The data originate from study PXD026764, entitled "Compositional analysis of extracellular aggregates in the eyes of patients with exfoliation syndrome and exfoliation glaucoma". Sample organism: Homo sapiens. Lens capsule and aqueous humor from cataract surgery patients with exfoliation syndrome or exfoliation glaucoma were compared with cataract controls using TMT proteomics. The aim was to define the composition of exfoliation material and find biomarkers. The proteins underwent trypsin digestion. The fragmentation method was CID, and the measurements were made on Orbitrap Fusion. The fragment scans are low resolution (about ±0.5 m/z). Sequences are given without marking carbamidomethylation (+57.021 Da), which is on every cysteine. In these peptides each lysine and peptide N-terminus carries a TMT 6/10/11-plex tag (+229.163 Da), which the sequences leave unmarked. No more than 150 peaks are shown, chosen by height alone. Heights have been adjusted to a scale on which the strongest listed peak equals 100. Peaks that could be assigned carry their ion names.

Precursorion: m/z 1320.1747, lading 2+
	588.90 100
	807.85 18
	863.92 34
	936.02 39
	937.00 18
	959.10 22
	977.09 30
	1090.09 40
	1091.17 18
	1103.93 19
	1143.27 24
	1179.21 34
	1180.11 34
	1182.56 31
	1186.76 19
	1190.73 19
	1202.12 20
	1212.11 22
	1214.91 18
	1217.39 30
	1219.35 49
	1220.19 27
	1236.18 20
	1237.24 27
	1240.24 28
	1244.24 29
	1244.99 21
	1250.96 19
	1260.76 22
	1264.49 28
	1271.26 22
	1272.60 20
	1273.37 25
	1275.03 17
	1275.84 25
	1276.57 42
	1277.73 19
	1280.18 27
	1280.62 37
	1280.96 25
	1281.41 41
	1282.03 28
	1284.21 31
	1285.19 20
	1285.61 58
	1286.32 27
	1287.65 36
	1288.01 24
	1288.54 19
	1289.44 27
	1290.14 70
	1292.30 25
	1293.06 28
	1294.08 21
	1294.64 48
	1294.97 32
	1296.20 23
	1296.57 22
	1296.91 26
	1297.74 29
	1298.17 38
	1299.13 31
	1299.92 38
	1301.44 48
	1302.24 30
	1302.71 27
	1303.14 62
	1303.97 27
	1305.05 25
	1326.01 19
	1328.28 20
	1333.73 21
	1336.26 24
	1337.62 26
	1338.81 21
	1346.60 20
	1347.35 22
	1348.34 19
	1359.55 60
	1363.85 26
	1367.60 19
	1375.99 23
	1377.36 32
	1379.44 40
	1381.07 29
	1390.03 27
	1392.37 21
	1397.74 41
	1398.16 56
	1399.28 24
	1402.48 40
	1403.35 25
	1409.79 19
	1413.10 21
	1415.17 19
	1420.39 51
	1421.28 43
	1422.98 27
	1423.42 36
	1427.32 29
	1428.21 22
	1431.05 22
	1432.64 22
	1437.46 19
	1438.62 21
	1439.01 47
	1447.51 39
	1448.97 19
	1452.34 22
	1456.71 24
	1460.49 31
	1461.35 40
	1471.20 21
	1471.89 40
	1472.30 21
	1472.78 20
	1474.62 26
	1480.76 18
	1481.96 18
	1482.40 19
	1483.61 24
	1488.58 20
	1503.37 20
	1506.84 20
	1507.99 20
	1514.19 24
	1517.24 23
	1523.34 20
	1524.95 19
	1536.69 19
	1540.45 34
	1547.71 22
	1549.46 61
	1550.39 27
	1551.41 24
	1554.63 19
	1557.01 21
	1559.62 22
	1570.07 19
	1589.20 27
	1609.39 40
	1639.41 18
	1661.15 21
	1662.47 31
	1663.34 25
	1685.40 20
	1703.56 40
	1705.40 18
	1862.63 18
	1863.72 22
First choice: not identified
Neutral mass: 2638.335 Da